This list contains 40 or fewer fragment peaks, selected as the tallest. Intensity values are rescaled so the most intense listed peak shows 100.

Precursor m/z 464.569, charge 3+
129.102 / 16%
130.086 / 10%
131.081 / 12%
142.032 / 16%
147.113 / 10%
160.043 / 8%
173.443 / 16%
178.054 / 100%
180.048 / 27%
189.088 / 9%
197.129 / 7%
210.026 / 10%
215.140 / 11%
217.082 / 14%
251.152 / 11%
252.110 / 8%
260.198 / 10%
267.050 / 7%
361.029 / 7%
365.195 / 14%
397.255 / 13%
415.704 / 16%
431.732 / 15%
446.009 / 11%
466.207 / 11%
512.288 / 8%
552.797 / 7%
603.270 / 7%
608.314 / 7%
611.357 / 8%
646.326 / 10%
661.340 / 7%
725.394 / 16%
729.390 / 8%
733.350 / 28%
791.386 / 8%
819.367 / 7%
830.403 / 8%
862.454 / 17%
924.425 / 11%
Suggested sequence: ASELEHNVDHLK - 0.99
Intensity explained: 29% | Backbone bonds with an ion: 8 of 11 | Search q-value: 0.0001 | Source protein: Kinesin-like protein KIF27 (Kif27, Q7M6Z4) | Protein positions: 838-849 | Organism: Mus musculus | Neutral mass: 1390.685 Da | Order not fixed by the main ion series: A1-E3, L4-E5
Labelled peaks:
129.102 / 16% "y1-H2O"
130.086 / 10% "y1-NH3"
131.081 / 12% "a2"
142.032 / 16% "?"
147.113 / 10% "y1"
160.043 / 8% "?"
173.443 / 16% "?"
178.054 / 100% "?"
180.048 / 27% "?"
189.088 / 9% "?"
197.129 / 7% "?"
210.026 / 10% "?"
215.140 / 11% "?"
217.082 / 14% "?"
251.152 / 11% "?"
252.110 / 8% "?"
260.198 / 10% "y2"
267.050 / 7% "?"
361.029 / 7% "?"
365.195 / 14% "?"
397.255 / 13% "y3"
415.704 / 16% "?"
431.732 / 15% "y7²⁺"
446.009 / 11% "?"
466.207 / 11% "int(HNVD)"
512.288 / 8% "y4"
552.797 / 7% "y9²⁺"
603.270 / 7% "?"
608.314 / 7% "y10-H2O²⁺"
611.357 / 8% "y5"
646.326 / 10% "?"
661.340 / 7% "?"
725.394 / 16% "y6"
729.390 / 8% "?"
733.350 / 28% "?"
791.386 / 8% "?"
819.367 / 7% "?"
830.403 / 8% "?"
862.454 / 17% "y7"
924.425 / 11% "?"

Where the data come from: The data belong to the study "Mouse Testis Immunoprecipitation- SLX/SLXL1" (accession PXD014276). This one is from Mus musculus. Sample details: material: testis lysate; treatment: SLX/SLXL1 antibody immunoprecipitation. The proteins were cleaved with trypsin. MS2 fragmentation method: HCD.